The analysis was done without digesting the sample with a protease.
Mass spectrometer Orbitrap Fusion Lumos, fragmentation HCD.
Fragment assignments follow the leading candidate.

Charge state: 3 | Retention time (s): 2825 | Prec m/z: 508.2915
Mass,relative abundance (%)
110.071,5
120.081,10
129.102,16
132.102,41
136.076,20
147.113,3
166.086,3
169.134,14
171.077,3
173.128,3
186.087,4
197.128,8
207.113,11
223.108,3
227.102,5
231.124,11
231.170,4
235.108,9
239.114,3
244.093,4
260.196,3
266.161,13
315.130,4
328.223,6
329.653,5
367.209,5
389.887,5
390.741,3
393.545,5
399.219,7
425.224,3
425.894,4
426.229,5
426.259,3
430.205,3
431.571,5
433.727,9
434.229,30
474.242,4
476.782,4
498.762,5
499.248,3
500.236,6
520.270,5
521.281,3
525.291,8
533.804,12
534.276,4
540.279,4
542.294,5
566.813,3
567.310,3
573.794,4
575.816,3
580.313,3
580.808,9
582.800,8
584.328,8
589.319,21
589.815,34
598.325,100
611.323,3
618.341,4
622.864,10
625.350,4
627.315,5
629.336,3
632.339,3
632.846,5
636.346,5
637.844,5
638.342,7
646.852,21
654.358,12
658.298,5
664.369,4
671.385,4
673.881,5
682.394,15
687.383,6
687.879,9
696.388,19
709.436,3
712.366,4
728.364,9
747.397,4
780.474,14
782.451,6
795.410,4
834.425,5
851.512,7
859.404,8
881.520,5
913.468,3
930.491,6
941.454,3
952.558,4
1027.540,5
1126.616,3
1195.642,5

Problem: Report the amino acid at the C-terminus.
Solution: Leucine or isoleucine (L/I)

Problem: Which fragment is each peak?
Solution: y1+ +L (132.102); y2+ +V (231.170); y3+ +P (328.223); b2+ +KH (266.161); b3+ +T (367.209); b6+ +SSL (654.358); b7+ +K (782.451); b8+ +V (881.520); b9+ +A (952.558); b9++ (476.782); b10++ +N (533.804); b11+ +E (1195.642); b11++ (598.325); b12++ +P (646.852); b13++ +V (696.388); b6-H2O+ (636.346); b10-NH3++ (525.291); b11-H2O++ (589.319); b11-NH3++ (589.815); b12-H2O++ (637.844); b12-NH3++ (638.342); b13-H2O++ (687.383); b13-NH3++ (687.879); int PV-CO (169.134); int AN (186.087); int PV (197.128); int EP (227.102); int HT (239.114); int NE (244.093); int ANE (315.130); Imm-H (110.071)

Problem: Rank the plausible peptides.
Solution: KHTSSLKVANEPVL
Match probability: 0.99

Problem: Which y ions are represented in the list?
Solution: y1, y2 and y3.

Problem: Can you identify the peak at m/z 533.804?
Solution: The annotation at m/z 533.804 is b10++, which stands for the first 10 residues (KHTSSLKVAN), charge 2+.